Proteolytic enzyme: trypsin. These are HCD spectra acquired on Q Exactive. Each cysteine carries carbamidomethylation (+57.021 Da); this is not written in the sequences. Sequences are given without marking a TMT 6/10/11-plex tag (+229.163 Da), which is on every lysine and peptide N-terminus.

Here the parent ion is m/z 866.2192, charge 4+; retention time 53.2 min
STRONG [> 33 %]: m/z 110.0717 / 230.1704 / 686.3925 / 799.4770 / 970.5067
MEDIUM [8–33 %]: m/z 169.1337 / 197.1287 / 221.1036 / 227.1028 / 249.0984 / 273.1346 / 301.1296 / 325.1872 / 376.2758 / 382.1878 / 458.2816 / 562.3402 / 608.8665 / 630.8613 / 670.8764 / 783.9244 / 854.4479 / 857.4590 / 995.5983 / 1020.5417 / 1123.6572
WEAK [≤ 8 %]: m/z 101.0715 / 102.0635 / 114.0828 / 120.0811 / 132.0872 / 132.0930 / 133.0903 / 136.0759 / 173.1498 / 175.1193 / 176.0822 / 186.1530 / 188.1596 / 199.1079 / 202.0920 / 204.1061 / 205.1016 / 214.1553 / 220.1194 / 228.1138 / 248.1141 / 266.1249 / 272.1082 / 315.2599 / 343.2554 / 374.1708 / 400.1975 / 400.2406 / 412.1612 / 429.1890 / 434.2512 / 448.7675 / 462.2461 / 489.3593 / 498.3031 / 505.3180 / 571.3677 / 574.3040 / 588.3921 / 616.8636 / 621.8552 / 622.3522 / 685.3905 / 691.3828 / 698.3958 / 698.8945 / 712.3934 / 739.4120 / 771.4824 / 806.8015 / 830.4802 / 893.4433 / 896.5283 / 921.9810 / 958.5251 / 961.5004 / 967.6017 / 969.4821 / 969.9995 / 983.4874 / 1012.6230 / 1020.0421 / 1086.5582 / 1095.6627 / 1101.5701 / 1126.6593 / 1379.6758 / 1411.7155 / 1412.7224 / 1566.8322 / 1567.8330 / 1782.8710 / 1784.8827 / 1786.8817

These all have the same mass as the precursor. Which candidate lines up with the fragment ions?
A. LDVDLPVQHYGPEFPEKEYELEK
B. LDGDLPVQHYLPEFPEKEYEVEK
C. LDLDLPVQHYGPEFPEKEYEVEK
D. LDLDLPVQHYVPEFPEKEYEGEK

(D)

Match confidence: 0.99
Assigned peaks: {"101.0715": "Imm-Q", "110.0717": "Imm-H", "120.0811": "Imm-F", "136.0759": "Imm-Y", "169.1337": "int PV-28", "197.1287": "int PV", "199.1079": "int PE-28", "227.1028": "int PE", "230.1704": "tag ion", "266.1249": "int QH", "273.1346": "int HY-28", "301.1296": "int HY", "315.2599": "a1", "325.1872": "int PVQ", "343.2554": "b1", "374.1708": "int PEF", "376.2758": "y1", "400.1975": "int HYV", "429.1890": "int QHY", "458.2816": "b2", "462.2461": "int PVQH", "505.3180": "y2", "562.3402": "y3", "571.3677": "b3", "621.8552": "b9-18(2+)", "622.3522": "b9-17(2+)", "630.8613": "b9(2+)", "670.8764": "y7(2+)", "686.3925": "b4", "691.3828": "y4", "712.3934": "b10(2+)", "771.4824": "a5", "783.9244": "y9(2+)", "799.4770": "b5", "854.4479": "y5", "857.4590": "y10(2+)", "896.5283": "b6", "921.9810": "y11(2+)", "961.5004": "y12-18(2+)", "967.6017": "a7", "970.5067": "y12(2+)", "983.4874": "y6", "995.5983": "b7", "1020.0421": "y13(2+)", "1020.5417": "y13(2+) M+1", "1095.6627": "a8", "1101.5701": "y14(2+)", "1123.6572": "b8", "1566.8322": "y9", "1567.8330": "y9 M+1"}